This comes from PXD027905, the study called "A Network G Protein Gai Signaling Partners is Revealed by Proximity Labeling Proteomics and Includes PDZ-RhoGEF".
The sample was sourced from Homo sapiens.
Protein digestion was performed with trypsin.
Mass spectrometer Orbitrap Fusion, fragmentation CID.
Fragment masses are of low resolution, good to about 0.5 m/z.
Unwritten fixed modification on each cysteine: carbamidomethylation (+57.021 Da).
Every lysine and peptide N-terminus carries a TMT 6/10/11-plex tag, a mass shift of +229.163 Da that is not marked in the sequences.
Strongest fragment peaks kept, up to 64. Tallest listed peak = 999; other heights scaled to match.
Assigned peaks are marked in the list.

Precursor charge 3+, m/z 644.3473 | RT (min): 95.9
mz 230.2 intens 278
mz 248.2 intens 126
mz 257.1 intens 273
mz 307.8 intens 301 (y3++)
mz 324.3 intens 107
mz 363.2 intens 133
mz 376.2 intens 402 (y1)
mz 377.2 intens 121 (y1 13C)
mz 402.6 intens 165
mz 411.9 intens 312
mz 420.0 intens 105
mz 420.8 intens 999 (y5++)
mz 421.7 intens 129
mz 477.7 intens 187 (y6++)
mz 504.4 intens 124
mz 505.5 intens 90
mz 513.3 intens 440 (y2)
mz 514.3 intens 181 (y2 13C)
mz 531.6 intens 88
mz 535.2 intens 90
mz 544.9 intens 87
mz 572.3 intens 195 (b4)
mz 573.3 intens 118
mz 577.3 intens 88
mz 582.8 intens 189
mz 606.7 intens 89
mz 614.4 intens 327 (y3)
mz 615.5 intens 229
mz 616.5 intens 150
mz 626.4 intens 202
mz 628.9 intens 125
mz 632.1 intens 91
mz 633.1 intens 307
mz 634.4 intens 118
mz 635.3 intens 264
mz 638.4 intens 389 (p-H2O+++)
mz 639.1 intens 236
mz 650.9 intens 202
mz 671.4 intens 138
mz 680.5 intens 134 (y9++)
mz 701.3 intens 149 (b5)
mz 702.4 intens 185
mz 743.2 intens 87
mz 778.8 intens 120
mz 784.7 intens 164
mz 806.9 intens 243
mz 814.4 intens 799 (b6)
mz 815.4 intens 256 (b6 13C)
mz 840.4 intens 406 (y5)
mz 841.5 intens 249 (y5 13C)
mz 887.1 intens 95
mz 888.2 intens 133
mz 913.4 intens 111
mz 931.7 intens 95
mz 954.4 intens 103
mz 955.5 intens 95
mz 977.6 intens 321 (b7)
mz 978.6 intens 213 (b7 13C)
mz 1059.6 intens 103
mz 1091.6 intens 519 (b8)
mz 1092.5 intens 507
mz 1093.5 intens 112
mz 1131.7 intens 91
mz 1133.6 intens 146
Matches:
#1 GIGDELYNPETHK 99%
Modifications: only the fixed ones; Molecular formula: C80[13C]8H137N19[15N]2O27; Mass error: -0.1 ppm; Share of listed intensity explained: 48%; Backbone bonds with an ion: 8 of 12; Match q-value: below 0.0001; Protein: Polyamine-transporting ATPase 13A3 (ATP13A3, Q9H7F0); Observed mass: 1930.020 Da; Residues whose order the peaks leave open: G1-D4, P9-E10